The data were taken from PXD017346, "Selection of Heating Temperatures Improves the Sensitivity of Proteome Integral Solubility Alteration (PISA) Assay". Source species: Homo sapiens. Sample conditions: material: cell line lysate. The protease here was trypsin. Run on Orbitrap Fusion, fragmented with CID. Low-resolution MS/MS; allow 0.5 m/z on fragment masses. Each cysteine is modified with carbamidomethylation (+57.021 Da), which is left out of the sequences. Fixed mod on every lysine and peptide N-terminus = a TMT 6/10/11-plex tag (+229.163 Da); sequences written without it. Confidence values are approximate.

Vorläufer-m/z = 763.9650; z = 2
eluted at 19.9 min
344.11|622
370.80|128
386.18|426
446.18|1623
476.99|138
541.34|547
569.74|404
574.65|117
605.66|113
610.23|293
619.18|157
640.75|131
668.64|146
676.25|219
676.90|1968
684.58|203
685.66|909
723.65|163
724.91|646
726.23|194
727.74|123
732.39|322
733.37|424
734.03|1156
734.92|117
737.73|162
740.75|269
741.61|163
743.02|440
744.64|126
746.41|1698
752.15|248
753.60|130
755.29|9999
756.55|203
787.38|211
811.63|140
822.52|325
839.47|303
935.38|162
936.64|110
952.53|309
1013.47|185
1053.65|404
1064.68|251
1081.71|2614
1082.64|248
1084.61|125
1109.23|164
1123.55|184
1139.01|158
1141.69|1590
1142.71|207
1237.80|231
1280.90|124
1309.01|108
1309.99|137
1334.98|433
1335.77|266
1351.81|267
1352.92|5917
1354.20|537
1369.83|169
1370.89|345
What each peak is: 386.18 b1 | 446.18 y4 | 610.23 b4-NH3 | 676.90 b11(2+) | 755.29 p-H2O(2+) | 787.38 y7 | 822.52 b6-NH3 | 839.47 b6 | 952.53 b7 | 1053.65 a8 | 1064.68 b8-NH3 | 1081.71 b8 | 1082.64 b8 13C | 1141.69 y11 | 1142.71 y11 13C | 1237.80 b10 | 1352.92 b11
Peptide: RGALIVLEGVDR
ID confidence: confident
Modifications: only the fixed ones
Formula: C64[13C]4H120N19[15N]O19
Mass error: +0.7 ppm
From protein: Thymidylate kinase (DTYMK, P23919)
Residues: 5-16
Organism: Homo sapiens
Precursor neutral mass: 1525.915 Da
Stretches of unproven order: G2-I5, G9-V10